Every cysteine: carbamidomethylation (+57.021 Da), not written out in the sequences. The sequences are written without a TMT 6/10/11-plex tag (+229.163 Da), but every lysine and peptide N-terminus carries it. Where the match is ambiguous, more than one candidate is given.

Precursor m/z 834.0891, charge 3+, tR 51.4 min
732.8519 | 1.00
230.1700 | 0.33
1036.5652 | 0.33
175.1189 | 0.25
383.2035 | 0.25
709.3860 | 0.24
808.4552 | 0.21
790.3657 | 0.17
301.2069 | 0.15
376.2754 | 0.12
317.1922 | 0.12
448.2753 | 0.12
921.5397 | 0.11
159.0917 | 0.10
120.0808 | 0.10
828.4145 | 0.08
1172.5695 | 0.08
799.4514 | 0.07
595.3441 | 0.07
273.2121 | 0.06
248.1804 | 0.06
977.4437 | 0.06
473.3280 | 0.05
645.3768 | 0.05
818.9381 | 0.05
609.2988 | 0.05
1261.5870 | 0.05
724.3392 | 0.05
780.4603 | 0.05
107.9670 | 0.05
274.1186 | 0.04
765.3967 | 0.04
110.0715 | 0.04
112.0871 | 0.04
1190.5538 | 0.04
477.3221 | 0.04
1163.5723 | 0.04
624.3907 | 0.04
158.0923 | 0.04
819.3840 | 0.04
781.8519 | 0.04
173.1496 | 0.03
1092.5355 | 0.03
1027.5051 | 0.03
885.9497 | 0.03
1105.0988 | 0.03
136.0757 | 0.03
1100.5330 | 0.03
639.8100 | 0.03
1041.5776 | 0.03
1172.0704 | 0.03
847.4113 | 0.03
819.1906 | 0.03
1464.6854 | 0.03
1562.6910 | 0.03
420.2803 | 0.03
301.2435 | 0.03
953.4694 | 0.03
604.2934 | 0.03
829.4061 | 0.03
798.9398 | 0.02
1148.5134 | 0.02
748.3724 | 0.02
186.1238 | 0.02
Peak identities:
732.8519  y12^2+
230.1700  whole tag
1036.5652  b7
175.1189  y1
383.2035  y6^2+
709.3860  b4
808.4552  b5
790.3657  y13^2+
301.2069  b1
317.1922  y3
448.2753  b2
921.5397  b6
159.0917  immonium W
120.0808  immonium F
828.4145  parent-NH3^3+
595.3441  b3
273.2121  a1
977.4437  y8-NH3
609.2988  y5
1261.5870  y11-NH3
724.3392  y12-NH3^2+
780.4603  a5
765.3967  y6
112.0871  immonium R-NH3
1190.5538  y10-NH3
1163.5723  b18^2+
158.0923  y1-NH3
781.8519  y13-NH3^2+
1092.5355  b16^2+
136.0757  immonium Y
1100.5330  y18^2+
639.8100  y11^2+
1464.6854  y12
1562.6910  y13-NH3
420.2803  a2
953.4694  y16^2+
604.2934  y10^2+
748.3724  y6-NH3
Best hit: AFFNVIN[+0.9840]WANVNDRYEAAR - very high, 99%
Mods: deamidation on N7
Chemical formula: C111[13C]4H167N30[15N]O32
Mass error: -1.7 ppm
Cleavages seen: 13 of 18
From protein: superoxide dismutase (MnSOD, I6LKW8)
Position in protein: 263-281
Observed mass: 2499.245 Da
Residues whose order the peaks leave open: N10-D13, Y15-E16

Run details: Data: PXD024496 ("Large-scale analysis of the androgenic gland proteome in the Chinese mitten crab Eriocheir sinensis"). Sample origin: Eriocheir sinensis. Sample details: material: androgenic gland. The peptides result from digestion with trypsin. Precursors were fragmented using HCD; instrument: Q Exactive HF.